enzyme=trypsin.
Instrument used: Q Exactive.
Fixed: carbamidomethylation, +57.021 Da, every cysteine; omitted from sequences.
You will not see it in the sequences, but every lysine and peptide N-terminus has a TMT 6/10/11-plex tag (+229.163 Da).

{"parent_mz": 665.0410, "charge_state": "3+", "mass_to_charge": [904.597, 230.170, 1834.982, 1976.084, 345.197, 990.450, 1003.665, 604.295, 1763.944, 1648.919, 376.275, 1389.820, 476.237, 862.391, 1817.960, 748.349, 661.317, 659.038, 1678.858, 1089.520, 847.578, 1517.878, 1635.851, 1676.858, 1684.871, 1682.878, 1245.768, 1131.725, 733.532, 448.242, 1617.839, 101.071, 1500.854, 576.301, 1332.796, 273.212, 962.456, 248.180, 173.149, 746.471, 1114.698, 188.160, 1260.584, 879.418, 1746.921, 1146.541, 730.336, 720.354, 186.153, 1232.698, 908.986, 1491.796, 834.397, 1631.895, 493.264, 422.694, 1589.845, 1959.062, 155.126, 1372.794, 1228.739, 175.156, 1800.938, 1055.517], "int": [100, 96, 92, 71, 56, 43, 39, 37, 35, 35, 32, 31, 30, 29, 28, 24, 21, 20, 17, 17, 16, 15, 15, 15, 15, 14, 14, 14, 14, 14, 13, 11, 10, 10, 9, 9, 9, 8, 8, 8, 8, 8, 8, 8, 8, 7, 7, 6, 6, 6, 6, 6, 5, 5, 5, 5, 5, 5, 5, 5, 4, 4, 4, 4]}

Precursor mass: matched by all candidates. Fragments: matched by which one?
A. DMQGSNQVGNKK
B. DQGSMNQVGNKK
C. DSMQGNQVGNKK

A = DMQGSNQVGNKK.

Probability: 0.99
Peak labels: y1 (376.275) | y2 (733.532) | y3 (847.578) | y4 (904.597) | y5 (1003.665) | y6 (1131.725) | y7 (1245.768) | y8 (1332.796) | y9 (1389.820) | y10 (1517.878) | y11 (1648.919) | b1 (345.197) | b2 (476.237) | b3 (604.295) | b4 (661.317) | b5 (748.349) | b6 (862.391) | b7 (990.450) | b8 (1089.520) | b9 (1146.541) | b10 (1260.584) | b11 (1617.839) | y6-NH3 (1114.698) | y7-NH3 (1228.739) | y9-NH3 (1372.794) | y10-NH3 (1500.854) | y11-NH3 (1631.895) | b5-H2O (730.336) | a2 (448.242) | a3 (576.301) | a5 (720.354) | a6 (834.397) | a7 (962.456) | a11 (1589.845) | prec-H2O+++ (659.038) | Imm-Q (101.071) | whole tag (230.170)